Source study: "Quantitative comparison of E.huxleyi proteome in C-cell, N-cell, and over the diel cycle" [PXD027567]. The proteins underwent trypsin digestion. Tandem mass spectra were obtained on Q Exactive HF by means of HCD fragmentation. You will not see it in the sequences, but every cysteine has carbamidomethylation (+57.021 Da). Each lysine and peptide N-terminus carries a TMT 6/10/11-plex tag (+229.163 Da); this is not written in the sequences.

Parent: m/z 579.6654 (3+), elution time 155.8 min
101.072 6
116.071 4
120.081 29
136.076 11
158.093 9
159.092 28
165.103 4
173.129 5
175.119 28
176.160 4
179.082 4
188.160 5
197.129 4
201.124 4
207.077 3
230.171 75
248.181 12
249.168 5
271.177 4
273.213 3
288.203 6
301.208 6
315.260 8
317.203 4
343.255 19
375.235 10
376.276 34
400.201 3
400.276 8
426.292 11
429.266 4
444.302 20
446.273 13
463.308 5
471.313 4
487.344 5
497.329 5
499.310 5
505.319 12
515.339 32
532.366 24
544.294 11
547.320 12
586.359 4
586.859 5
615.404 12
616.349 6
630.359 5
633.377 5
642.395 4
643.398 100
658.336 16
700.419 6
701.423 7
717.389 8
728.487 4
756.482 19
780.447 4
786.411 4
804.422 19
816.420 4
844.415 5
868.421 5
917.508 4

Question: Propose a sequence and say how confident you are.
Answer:
1. LTAQIISSM(+15.99)TASLR (99%)

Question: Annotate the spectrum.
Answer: 175.119 = y1 | 288.203 = y2 | 375.235 = y3 | 446.273 = y4 | 547.320 = y5 | 868.421 = y8 | 343.255 = b1 | 444.302 = b2 | 515.339 = b3 | 643.398 = b4 | 756.482 = b5 | 158.093 = y1-NH3 | 271.177 = y2-NH3 | 630.359 = y6-CH4SO | 717.389 = y7-CH4SO | 804.422 = y8-CH4SO | 917.508 = y9-CH4SO | 426.292 = b2-H2O | 497.329 = b3-H2O | 315.260 = a1 | 487.344 = a3 | 615.404 = a4 | 728.487 = a5 | 173.129 = int IS-CO | 201.124 = int IS | 101.072 = imm Q | 230.171 = intact tag